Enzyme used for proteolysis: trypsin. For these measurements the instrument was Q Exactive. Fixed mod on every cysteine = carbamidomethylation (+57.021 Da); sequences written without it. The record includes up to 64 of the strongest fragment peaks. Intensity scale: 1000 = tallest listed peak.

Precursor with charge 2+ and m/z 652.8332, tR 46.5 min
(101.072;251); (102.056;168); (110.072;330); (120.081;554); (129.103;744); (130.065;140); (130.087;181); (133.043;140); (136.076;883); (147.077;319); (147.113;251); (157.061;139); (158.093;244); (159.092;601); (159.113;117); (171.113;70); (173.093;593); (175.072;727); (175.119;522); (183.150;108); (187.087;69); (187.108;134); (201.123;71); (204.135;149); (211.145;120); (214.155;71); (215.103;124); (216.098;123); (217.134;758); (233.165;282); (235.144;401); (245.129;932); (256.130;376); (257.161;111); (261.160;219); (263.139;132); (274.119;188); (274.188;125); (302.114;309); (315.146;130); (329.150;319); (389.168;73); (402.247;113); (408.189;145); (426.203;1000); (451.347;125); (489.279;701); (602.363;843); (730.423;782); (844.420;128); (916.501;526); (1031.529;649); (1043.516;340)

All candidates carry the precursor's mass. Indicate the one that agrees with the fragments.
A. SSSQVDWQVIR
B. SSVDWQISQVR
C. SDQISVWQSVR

B, peptide SSVDWQISQVR.

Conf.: 99%
Fragment assignments: [(602.36, "y5"), (730.42, "y6"), (175.07, "b2"), (489.28, "y4"), (1031.53, "y8"), (159.09, "imm W"), (916.50, "y7"), (175.12, "y1"), (256.13, "b3-H2O"), (147.08, "a2"), (101.07, "imm Q"), (158.09, "y1-NH3"), (157.06, "b2-H2O"), (274.19, "y2"), (402.25, "y3"), (257.16, "y2-NH3"), (389.17, "b4")]